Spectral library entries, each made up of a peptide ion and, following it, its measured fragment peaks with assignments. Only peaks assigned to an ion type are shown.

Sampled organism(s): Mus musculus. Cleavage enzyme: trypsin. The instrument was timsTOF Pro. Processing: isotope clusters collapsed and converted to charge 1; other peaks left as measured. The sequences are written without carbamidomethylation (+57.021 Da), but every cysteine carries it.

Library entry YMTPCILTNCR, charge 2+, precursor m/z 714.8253
1033.486,1.000 "y8";1134.536,0.693 "y9";776.405,0.115 "y6";295.111,0.115 "b2";550.242,0.079 "y4"
1116.530,0.065 "y9-H2O";396.158,0.062 "b3";267.112,0.046 "a2";936.431,0.043 "y7";766.328,0.037 "b6"
851.412,0.025 "a7";449.186,0.024 "y3";879.400,0.022 "b7"
How sure: 0.99

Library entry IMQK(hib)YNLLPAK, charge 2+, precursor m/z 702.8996
1404.791,1.000 "precursor";1160.676,0.364 "y9";315.202,0.157 "y3";818.479,0.121 "y7";1291.719,0.115 "y10"
977.508,0.114 "b7";1032.625,0.100 "y8";587.321,0.060 "b4";1073.566,0.055 "b8-NH3";1274.694,0.051 "y10-NH3"
428.285,0.046 "y4";864.427,0.044 "b6";655.407,0.033 "y6";960.490,0.016 "b7-NH3"
How sure: 0.90

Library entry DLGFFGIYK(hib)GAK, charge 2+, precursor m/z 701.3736
822.472,1.000 "y7";969.543,0.876 "y8";1173.634,0.396 "y10";652.365,0.345 "y5";1116.607,0.180 "y9"
433.207,0.178 "b4";765.450,0.125 "y6";286.140,0.115 "b3";580.276,0.099 "b5";405.214,0.080 "a4"
552.282,0.080 "a5";1401.743,0.078 "precursor";489.303,0.072 "y4";750.383,0.067 "b7";637.299,0.055 "b6"
201.122,0.039 "a2";722.384,0.036 "a7";485.276,0.032 "y8 2+";275.174,0.026 "y3";229.119,0.021 "b2"
409.191,0.019 "int. GFFG";562.266,0.017 "b5-H2O";1127.583,0.015 "b9";415.201,0.011 "b4-H2O";435.223,0.011 "int. YK(hib)G"
How sure: 0.90

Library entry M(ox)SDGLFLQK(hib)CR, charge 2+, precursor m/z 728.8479
1456.689,1.000 "precursor";937.490,0.179 "y6";677.338,0.154 "y4";790.424,0.138 "y5";549.278,0.084 "y3"
520.203,0.076 "b5";667.275,0.074 "b6";780.359,0.058 "b7";492.211,0.051 "a5";1107.595,0.049 "y8"
908.419,0.027 "b8";1050.572,0.025 "y7";335.150,0.023 "y2";1222.621,0.022 "y9";639.281,0.020 "a6"
350.102,0.020 "b3";1122.547,0.018 "b9";716.359,0.012 "b7-CH4SO";502.196,0.011 "b5-H2O";844.420,0.010 "b8-CH4SO"
How sure: 0.90